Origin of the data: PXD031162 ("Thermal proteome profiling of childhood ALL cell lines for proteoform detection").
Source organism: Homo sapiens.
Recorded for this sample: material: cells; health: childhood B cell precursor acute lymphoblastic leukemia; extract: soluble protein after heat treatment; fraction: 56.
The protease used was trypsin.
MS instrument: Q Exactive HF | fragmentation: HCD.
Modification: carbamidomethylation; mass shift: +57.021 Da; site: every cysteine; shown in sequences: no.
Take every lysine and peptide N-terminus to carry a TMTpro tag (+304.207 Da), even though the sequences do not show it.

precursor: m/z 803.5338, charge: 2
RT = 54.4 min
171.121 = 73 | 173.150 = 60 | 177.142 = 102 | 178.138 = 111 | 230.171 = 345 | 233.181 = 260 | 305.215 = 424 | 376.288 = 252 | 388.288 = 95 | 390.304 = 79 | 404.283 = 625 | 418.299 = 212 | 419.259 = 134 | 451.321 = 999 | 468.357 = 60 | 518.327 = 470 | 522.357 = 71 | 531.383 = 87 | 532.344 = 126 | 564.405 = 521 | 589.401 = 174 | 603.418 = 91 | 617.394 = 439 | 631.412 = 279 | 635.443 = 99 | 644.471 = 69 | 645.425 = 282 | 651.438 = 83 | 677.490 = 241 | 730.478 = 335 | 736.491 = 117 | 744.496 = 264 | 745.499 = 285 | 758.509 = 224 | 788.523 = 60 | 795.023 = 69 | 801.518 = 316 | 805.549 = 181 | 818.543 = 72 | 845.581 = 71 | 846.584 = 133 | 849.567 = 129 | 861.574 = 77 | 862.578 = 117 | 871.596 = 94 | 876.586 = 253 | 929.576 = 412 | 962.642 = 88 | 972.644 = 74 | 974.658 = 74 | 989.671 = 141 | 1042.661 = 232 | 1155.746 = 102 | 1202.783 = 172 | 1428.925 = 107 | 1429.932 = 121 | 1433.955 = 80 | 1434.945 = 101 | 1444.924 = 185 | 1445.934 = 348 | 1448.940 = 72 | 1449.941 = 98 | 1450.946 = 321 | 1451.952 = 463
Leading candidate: VNVLAQILK
Match confidence: near certain, 99%
Calculated monoisotopic mass: 1605.0475 Da | Bond coverage: 8 of 8 | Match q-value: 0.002 | Protein match: General transcription factor IIF subunit 1 (GTF2F1, P35269) | Location: 490-498 | Protein's organism: Homo sapiens | Stretches of unproven order: none
Annotated peaks:
171.121 = 73 (?) | 173.150 = 60 (?) | 177.142 = 102 (?) | 178.138 = 111 (?) | 230.171 = 345 (?) | 233.181 = 260 (?) | 305.215 = 424 (whole tag) | 376.288 = 252 (a1) | 388.288 = 95 (?) | 390.304 = 79 (?) | 404.283 = 625 (b1) | 418.299 = 212 (?) | 419.259 = 134 (?) | 451.321 = 999 (y1) | 468.357 = 60 (?) | 518.327 = 470 (b2) | 522.357 = 71 (?) | 531.383 = 87 (?) | 532.344 = 126 (?) | 564.405 = 521 (y2) | 589.401 = 174 (a3) | 603.418 = 91 (?) | 617.394 = 439 (b3) | 631.412 = 279 (?) | 635.443 = 99 (?) | 644.471 = 69 (?) | 645.425 = 282 (?) | 651.438 = 83 (?) | 677.490 = 241 (y3) | 730.478 = 335 (b4) | 736.491 = 117 (?) | 744.496 = 264 (?) | 745.499 = 285 (?) | 758.509 = 224 (?) | 788.523 = 60 (y4-17) | 795.023 = 69 (p-17^2+) | 801.518 = 316 (b5) | 805.549 = 181 (y4) | 818.543 = 72 (?) | 845.581 = 71 (?) | 846.584 = 133 (?) | 849.567 = 129 (?) | 861.574 = 77 (?) | 862.578 = 117 (?) | 871.596 = 94 (?) | 876.586 = 253 (y5) | 929.576 = 412 (b6) | 962.642 = 88 (?) | 972.644 = 74 (y6-17) | 974.658 = 74 (?) | 989.671 = 141 (y6) | 1042.661 = 232 (b7) | 1155.746 = 102 (b8) | 1202.783 = 172 (y8) | 1428.925 = 107 (?) | 1429.932 = 121 (?) | 1433.955 = 80 (?) | 1434.945 = 101 (?) | 1444.924 = 185 (?) | 1445.934 = 348 (?) | 1448.940 = 72 (?) | 1449.941 = 98 (?) | 1450.946 = 321 (?) | 1451.952 = 463 (?)